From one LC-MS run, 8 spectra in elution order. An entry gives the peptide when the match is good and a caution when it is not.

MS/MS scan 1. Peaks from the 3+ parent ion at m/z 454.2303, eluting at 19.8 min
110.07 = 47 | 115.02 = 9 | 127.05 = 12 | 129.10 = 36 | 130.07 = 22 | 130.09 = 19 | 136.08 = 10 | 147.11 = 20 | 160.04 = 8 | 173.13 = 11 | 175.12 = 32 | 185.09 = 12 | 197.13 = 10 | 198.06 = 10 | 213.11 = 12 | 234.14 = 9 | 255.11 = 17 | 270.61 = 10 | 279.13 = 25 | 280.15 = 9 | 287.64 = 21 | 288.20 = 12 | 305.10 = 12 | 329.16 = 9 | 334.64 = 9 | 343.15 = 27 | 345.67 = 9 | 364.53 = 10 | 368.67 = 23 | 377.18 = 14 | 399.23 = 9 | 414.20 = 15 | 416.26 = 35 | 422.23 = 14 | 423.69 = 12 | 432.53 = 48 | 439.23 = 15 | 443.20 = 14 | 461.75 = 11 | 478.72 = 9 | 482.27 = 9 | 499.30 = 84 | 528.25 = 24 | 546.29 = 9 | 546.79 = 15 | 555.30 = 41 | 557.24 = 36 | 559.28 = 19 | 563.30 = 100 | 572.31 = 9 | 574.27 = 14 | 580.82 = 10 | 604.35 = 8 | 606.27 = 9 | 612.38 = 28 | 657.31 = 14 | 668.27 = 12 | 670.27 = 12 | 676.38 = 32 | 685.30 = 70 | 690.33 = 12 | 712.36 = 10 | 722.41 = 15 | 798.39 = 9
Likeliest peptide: [Carbamidomethyl]-DRNNQIM[Oxidation]QLR
Certainty: 50%
Other candidates: D[Carbamidomethyl]RNNQIM[Oxidation]QLR, 20%; anything else, 30%
Too few site-determining ions to place the modification firmly.
Peaks accounted for (top candidate): 175.12 -> y1 | 288.20 -> y2 | 416.26 -> y3 | 563.30 -> y4 | 676.38 -> y5 | 329.16 -> b2 | 443.20 -> b3 | 557.24 -> b4 | 279.13 -> b4++ | 685.30 -> b5 | 343.15 -> b5++ | 798.39 -> b6 | 399.23 -> y3-NH3 | 499.30 -> y4-CH4SO | 612.38 -> y5-CH4SO | 270.61 -> b4-NH3++ | 668.27 -> b5-NH3 | 334.64 -> b5-NH3++ | 657.31 -> a5

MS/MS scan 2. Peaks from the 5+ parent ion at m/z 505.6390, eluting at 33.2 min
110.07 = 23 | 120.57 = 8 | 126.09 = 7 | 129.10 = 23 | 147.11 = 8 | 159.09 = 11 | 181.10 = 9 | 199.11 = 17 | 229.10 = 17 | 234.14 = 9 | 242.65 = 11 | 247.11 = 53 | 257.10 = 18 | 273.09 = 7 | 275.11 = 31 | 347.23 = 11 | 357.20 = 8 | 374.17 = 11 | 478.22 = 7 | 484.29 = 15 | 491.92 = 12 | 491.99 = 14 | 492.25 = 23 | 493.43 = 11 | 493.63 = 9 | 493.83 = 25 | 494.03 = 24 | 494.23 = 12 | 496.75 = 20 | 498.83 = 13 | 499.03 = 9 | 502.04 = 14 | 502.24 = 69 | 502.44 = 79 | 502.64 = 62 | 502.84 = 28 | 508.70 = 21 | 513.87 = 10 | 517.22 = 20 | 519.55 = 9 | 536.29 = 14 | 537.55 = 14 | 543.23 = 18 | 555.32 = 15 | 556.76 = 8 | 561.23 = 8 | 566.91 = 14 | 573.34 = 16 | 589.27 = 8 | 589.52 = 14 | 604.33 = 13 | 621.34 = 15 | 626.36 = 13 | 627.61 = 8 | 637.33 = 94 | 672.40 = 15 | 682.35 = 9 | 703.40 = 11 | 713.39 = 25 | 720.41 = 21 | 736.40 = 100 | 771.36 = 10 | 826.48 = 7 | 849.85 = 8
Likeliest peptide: [Acetyl]-KMEESRDDQHEEAALSAAHLSK
Certainty: 30%
Other candidates: K[Acetyl]MEESRDDQHEEAALSAAHLSK, 5%; anything else, 65%
Too few site-determining ions to place the modification firmly.
Peaks accounted for (top candidate): 147.11 -> y1 | 234.14 -> y2 | 347.23 -> y3 | 484.29 -> y4 | 242.65 -> y4++ | 555.32 -> y5 | 626.36 -> y6 | 713.39 -> y7 | 357.20 -> y7++ | 826.48 -> y8 | 682.35 -> y13++ | 517.22 -> b8++ | 519.55 -> b12+++ | 543.23 -> b13+++ | 849.85 -> b14++ | 566.91 -> b14+++ | 129.10 -> y1-H2O | 508.70 -> b8-NH3++ | 502.04 -> precursor-H2O^5 | 502.24 -> precursor-NH3^5 | 110.07 -> H immonium | 502.44 -> precursor-NH3^5 M+1 | 502.64 -> precursor-NH3^5 M+2 | 502.84 -> precursor-NH3^5 M+3

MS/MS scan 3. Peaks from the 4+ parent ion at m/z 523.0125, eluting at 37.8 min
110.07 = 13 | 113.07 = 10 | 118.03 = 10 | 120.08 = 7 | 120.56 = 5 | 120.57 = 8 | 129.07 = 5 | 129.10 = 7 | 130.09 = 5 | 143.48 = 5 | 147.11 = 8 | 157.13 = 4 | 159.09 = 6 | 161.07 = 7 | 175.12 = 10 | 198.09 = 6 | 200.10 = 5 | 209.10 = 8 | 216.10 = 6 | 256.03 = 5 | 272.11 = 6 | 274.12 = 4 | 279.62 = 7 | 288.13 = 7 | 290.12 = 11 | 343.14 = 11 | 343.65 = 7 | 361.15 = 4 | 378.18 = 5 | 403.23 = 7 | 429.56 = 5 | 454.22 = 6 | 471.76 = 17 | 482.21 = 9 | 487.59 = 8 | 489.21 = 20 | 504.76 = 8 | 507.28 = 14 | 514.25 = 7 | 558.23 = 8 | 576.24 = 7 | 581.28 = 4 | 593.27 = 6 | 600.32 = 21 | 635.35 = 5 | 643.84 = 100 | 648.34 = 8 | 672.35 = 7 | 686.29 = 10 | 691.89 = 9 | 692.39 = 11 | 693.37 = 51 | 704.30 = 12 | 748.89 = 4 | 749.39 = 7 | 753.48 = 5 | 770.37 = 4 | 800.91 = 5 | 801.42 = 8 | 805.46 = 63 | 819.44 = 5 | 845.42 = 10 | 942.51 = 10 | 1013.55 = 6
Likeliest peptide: [Carbamidomethyl]-MTAQSQVSWAHPEYIKR
Certainty: 60%
Other candidates: M[Carbamidomethyl]TAQSQVSWAHPEYIKR, 10%; anything else, 30%
Too few site-determining ions to place the modification firmly.
Peaks accounted for (top candidate): 175.12 -> y1 | 805.46 -> y6 | 403.23 -> y6++ | 942.51 -> y7 | 471.76 -> y7++ | 1013.55 -> y8 | 507.28 -> y8++ | 600.32 -> y9++ | 643.84 -> y10++ | 429.56 -> y10+++ | 693.37 -> y11++ | 800.91 -> y13++ | 290.12 -> b2 | 361.15 -> b3 | 489.21 -> b4 | 576.24 -> b5 | 704.30 -> b6 | 748.89 -> y12-NH3++ | 272.11 -> b2-H2O | 343.14 -> b3-H2O | 558.23 -> b5-H2O | 686.29 -> b6-H2O | 161.07 -> a1 | 198.09 -> int QS-H2O | 200.10 -> int AQ | 209.10 -> int AH | 216.10 -> int QS | 274.12 -> int SW | 482.21 -> int SWAH | 110.07 -> H immonium | 159.09 -> W immonium | 749.39 -> y12-NH3++ M+1 | 801.42 -> y13++ M+1

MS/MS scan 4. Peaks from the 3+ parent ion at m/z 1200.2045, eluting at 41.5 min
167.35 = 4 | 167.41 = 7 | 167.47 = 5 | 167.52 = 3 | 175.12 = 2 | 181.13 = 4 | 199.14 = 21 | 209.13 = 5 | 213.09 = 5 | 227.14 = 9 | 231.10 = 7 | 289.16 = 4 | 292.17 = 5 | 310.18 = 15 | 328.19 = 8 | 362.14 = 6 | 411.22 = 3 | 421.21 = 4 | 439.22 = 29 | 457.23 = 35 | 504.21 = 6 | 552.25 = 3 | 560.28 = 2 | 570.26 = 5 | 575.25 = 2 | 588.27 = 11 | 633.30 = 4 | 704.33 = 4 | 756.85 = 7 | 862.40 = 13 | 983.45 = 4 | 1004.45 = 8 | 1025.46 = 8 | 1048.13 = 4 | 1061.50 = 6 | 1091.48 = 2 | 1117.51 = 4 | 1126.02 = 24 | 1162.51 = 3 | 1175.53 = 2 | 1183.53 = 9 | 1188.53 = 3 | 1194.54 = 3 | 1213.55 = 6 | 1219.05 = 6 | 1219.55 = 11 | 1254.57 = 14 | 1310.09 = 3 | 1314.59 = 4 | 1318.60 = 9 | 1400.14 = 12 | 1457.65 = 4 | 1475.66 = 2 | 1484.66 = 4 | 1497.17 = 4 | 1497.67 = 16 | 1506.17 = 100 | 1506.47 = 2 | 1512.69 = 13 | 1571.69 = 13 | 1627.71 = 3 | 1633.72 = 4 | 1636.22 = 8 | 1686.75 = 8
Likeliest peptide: [Acetyl]-ALTEMPDYQAADERPNNQPTTSTYGTANTENR
Certainty: 85%
Other candidates: anything else, 15%
Elemental formula: C148H228N44O59S; Matched intensity: 89%; Organism: Caenorhabditis elegans; Residues whose order the peaks leave open: A1-L2, P15-Q18, P19-T20, S22-T23, G25-T26, N28-E30
Peaks accounted for: 175.12 -> y1 | 289.16 -> y2 | 633.30 -> y5 | 704.33 -> y6 | 862.40 -> y8 | 1025.46 -> y9 | 1213.55 -> y11 | 1314.59 -> y12 | 1512.69 -> y14 | 756.85 -> y14++ | 983.45 -> y18++ | 1061.50 -> y19++ | 1126.02 -> y20++ | 1183.53 -> y21++ | 1219.05 -> y22++ | 1254.57 -> y23++ | 1318.60 -> y24++ | 1400.14 -> y25++ | 1457.65 -> y26++ | 1506.17 -> y27++ | 1571.69 -> y28++ | 1636.22 -> y29++ | 1686.75 -> y30++ | 227.14 -> b2 | 328.19 -> b3 | 457.23 -> b4 | 588.27 -> b5 | 1091.48 -> b9 | 1162.51 -> b10 | 1633.72 -> b14 | 1117.51 -> y20-NH3++ | 1310.09 -> y24-NH3++ | 1497.17 -> y27-H2O++ | 1497.67 -> y27-NH3++ | 1627.71 -> y29-NH3++ | 209.13 -> b2-H2O | 310.18 -> b3-H2O | 439.22 -> b4-H2O | 570.26 -> b5-H2O | 199.14 -> a2 | 560.28 -> a5 | 1194.54 -> precursor-NH3+++ | 213.09 -> int PD | 231.10 -> int TE | 362.14 -> int TEM | 504.21 -> int PDYQ | 575.25 -> int PDYQA | 1219.55 -> y22++ M+1

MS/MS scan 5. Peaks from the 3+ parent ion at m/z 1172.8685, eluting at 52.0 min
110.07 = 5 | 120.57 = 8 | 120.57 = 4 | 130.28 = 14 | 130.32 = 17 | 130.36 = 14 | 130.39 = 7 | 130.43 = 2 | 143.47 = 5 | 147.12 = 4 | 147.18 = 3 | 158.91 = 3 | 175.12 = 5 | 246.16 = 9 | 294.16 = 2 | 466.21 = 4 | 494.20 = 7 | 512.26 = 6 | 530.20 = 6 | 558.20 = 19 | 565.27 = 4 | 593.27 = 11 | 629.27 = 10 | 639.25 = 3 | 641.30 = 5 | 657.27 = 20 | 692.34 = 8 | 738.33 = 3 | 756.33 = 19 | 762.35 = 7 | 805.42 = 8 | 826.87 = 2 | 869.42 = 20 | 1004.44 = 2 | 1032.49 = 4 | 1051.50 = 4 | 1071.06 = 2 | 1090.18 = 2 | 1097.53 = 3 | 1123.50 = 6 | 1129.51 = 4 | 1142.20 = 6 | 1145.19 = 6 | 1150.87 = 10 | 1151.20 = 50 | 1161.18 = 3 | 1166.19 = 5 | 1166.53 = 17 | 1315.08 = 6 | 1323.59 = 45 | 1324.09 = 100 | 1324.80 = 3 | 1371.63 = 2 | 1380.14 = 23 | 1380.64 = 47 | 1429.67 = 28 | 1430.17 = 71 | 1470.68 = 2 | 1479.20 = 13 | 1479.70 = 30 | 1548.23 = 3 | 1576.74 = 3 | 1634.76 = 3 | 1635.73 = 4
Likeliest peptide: M[Oxidation]TDGHVVLPYEC[Carbamidomethyl]ISMIEPHREAYEEHEAR isolated at M+2
Certainty: 85%
Other candidates: anything else, 15%
Elemental formula: C150H228N42O50S3; Matched intensity: 82%; Organism: Caenorhabditis elegans; Residues whose order the peaks leave open: M1-H5, P9-Y10, E11-I16, P18-E21, A22-E24, H26-E27
Peaks accounted for: 175.12 -> y1 | 246.16 -> y2 | 512.26 -> y4 | 641.30 -> y5 | 1004.44 -> y8 | 762.35 -> y12++ | 826.87 -> y13++ | 1323.59 -> y21++ | 1380.14 -> y22++ | 1429.67 -> y23++ | 1479.20 -> y24++ | 558.20 -> b5 | 657.27 -> b6 | 756.33 -> b7 | 869.42 -> b8 | 565.27 -> b10++ | 1315.08 -> y21-NH3++ | 1470.68 -> y24-NH3++ | 494.20 -> b5-CH4SO | 593.27 -> b6-CH4SO | 639.25 -> b6-H2O | 692.34 -> b7-CH4SO | 738.33 -> b7-H2O | 805.42 -> b8-CH4SO | 530.20 -> a5 | 629.27 -> a6 | 1150.87 -> precursor-CH4SO+++ | 1166.19 -> precursor-H2O+++ | 1166.53 -> precursor-NH3+++ | 294.16 -> int GHV | 110.07 -> H immonium | 1151.20 -> precursor-CH4SO+++ M+1 | 1324.09 -> y21++ M+1 | 1380.64 -> y22++ M+1 | 1430.17 -> y23++ M+1 | 1479.70 -> y24++ M+1

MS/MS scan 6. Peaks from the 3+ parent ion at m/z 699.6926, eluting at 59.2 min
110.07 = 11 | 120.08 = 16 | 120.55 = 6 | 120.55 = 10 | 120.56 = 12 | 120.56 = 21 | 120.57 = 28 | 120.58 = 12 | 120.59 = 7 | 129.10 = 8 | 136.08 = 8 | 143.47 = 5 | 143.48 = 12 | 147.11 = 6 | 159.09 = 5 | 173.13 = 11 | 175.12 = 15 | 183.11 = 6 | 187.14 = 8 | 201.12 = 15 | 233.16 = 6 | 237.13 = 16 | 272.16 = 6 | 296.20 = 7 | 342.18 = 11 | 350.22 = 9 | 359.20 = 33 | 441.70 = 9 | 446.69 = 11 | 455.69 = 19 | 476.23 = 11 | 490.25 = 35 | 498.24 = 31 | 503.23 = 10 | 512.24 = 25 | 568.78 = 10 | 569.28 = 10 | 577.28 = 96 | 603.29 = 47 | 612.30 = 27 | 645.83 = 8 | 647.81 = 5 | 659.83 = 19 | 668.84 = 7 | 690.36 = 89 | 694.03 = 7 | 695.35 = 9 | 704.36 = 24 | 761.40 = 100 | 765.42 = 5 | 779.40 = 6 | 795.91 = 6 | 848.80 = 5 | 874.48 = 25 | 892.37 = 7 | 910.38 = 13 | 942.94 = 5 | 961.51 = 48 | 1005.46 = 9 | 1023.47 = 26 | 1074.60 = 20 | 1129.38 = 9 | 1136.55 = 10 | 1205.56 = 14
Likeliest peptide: VHINGC[Trioxidation]HTLLSLALSMPSR
Certainty: 85%
Other candidates: anything else, 15%
Elemental formula: C88H149N27O28S2; Matched intensity: 75%; Organism: Caenorhabditis elegans; Residues whose order the peaks leave open: V1-H2, N4-T8, P17-S18
Peaks accounted for: 175.12 -> y1 | 359.20 -> y3 | 490.25 -> y4 | 577.28 -> y5 | 690.36 -> y6 | 761.40 -> y7 | 874.48 -> y8 | 961.51 -> y9 | 1074.60 -> y10 | 237.13 -> b2 | 350.22 -> b3 | 910.38 -> b8 | 455.69 -> b8++ | 1023.47 -> b9 | 512.24 -> b9++ | 1136.55 -> b10 | 568.78 -> b10++ | 612.30 -> b11++ | 668.84 -> b12++ | 704.36 -> b13++ | 342.18 -> y3-NH3 | 892.37 -> b8-H2O | 446.69 -> b8-H2O++ | 1005.46 -> b9-H2O | 503.23 -> b9-H2O++ | 1205.56 -> b11-H2O | 603.29 -> b11-H2O++ | 659.83 -> b12-H2O++ | 695.35 -> b13-H2O++ | 173.13 -> int LS-CO | 183.11 -> int LS-H2O | 201.12 -> int LS | 272.16 -> int SLA | 110.07 -> H immonium | 569.28 -> b10++ M+1

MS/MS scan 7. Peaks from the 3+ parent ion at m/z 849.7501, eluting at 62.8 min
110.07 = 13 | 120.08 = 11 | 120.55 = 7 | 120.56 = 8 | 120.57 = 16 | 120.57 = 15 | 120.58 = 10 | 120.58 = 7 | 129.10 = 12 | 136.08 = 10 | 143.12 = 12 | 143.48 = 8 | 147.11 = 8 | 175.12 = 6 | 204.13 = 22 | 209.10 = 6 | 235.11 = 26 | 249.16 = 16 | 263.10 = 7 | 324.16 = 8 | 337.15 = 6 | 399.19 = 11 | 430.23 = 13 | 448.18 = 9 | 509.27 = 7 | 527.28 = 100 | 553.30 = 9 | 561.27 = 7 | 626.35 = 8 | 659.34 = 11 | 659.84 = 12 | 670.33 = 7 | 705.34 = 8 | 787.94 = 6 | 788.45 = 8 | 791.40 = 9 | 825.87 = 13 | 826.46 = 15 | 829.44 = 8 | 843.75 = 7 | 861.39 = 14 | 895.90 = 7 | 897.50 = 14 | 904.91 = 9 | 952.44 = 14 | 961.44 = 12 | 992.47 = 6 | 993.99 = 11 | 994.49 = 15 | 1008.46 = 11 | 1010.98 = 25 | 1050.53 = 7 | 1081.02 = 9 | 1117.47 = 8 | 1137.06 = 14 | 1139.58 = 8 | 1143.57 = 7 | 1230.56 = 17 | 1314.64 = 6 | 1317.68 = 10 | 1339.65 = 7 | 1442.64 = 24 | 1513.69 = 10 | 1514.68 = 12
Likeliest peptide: none found

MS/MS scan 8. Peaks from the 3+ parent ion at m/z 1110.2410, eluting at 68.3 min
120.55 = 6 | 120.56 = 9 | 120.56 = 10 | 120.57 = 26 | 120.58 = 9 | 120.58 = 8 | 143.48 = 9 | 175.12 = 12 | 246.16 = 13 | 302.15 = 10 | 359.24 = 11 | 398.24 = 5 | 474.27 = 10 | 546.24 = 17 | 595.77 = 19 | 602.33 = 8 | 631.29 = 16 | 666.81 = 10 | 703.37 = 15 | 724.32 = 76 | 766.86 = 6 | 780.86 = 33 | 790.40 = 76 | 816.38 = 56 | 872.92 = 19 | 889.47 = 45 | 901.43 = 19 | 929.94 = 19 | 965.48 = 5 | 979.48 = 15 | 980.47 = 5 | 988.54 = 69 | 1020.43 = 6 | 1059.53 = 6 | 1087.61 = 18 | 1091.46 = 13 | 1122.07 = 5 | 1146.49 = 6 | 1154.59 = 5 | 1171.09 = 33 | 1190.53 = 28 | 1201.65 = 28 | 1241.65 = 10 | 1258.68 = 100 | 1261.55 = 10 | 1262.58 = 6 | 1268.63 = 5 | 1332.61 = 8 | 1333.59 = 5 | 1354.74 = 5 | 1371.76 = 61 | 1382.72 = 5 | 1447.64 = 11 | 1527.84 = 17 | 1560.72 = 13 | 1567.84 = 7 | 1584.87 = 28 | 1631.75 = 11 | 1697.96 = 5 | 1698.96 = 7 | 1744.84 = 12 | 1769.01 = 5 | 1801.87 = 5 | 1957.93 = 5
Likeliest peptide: [Delta:H(2)C(2)]-M[Oxidation]KPGC[Carbamidomethyl]EQFAVAADIALGGVLGNVVVSTQDIAR
Certainty: 30%
Other candidates: anything else, 70%
Peaks accounted for: 175.12 -> y1 | 246.16 -> y2 | 359.24 -> y3 | 474.27 -> y4 | 602.33 -> y5 | 703.37 -> y6 | 790.40 -> y7 | 889.47 -> y8 | 988.54 -> y9 | 1087.61 -> y10 | 1201.65 -> y11 | 1258.68 -> y12 | 1371.76 -> y13 | 1527.84 -> y15 | 1584.87 -> y16 | 1697.96 -> y17 | 1769.01 -> y18 | 302.15 -> b2 | 1020.43 -> b8 | 1091.46 -> b9 | 546.24 -> b9++ | 1190.53 -> b10 | 595.77 -> b10++ | 631.29 -> b11++ | 1332.61 -> b12 | 666.81 -> b12++ | 1447.64 -> b13 | 724.32 -> b13++ | 1560.72 -> b14 | 780.86 -> b14++ | 1631.75 -> b15 | 816.38 -> b15++ | 1744.84 -> b16 | 872.92 -> b16++ | 1801.87 -> b17 | 901.43 -> b17++ | 929.94 -> b18++ | 979.48 -> b19++ | 1171.09 -> b23++ | 1241.65 -> y12-NH3 | 1354.74 -> y13-NH3 | 1567.84 -> y16-NH3 | 1698.96 -> y17 M+1

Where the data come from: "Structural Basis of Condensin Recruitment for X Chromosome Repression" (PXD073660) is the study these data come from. Sample origin: Caenorhabditis elegans. The study asks how the C. elegans dosage compensation condensin IDC is recruited to the X chromosomes and identifies SDC-3 as an adaptor binding the DPY-27 elbow. Purified recombinant condensin IDC subcomplexes and SDC-3 fragments were cross-linked with BS3 and analysed by cross-linking mass spectrometry to support cryo-EM structural modelling. Recombinant proteins cross-linked with 0.5 mM BS3, cross-linked bands excised from SDS-PAGE, in-gel trypsin digest; Vanquish Neo with 50 cm µPAC Neo column, 60 min gradient; Orbitrap Ascend DDA, stepped HCD. Digestion enzyme: trypsin. MS used: Orbitrap Ascend.